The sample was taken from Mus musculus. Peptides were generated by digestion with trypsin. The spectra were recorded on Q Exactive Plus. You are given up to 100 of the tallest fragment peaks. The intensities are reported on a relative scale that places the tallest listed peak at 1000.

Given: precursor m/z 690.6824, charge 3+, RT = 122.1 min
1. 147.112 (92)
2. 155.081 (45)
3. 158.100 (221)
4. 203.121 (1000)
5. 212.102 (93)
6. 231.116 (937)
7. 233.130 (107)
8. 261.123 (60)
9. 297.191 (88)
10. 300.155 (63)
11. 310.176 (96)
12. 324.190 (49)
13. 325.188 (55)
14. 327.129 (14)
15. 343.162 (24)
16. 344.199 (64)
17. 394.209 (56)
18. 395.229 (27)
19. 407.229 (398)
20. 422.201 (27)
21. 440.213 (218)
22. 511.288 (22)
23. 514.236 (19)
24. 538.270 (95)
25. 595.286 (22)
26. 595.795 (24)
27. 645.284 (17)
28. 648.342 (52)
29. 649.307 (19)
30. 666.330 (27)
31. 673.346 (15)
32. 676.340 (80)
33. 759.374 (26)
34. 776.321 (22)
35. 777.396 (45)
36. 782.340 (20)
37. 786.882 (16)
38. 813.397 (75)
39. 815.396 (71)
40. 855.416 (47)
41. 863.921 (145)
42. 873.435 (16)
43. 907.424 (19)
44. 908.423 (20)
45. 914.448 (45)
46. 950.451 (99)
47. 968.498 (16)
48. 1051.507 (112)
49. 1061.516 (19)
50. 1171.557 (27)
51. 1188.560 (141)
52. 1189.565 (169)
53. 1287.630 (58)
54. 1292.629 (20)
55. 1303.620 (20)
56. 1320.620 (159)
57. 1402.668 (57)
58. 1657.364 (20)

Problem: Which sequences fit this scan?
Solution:
* MVIPGGIDVHTHFQMPYK [99%]

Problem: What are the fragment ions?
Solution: 147.112 [y1] | 155.081 [int(PG)] | 203.121 [a2] | 212.102 [int(PGG)] | 231.116 [b2] | 261.123 [y4-NH3^2+] | 310.176 [y2] | 325.188 [int(IPGG)] | 343.162 [int(GGID)] | 344.199 [b3] | 407.229 [y3] | 440.213 [int(PGGID)] | 538.270 [y4] | 649.307 [y5-NH3] | 666.330 [y5] | 786.882 [y13^2+] | 813.397 [y6] | 815.396 [y14^2+] | 855.416 [y15-NH3^2+] | 863.921 [y15^2+] | 950.451 [y7] | 1051.507 [y8] | 1188.560 [y9] | 1189.565 [y9 isotope] | 1287.630 [y10] | 1402.668 [y11]

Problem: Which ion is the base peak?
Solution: The peak at m/z 203.121 is assigned to a2, which represents the first 2 residues (MV), charge 1+, minus CO.

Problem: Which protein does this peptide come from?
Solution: Dihydropyrimidinase-related protein 3 (Dpysl3, Q62188), residues 64 to 81.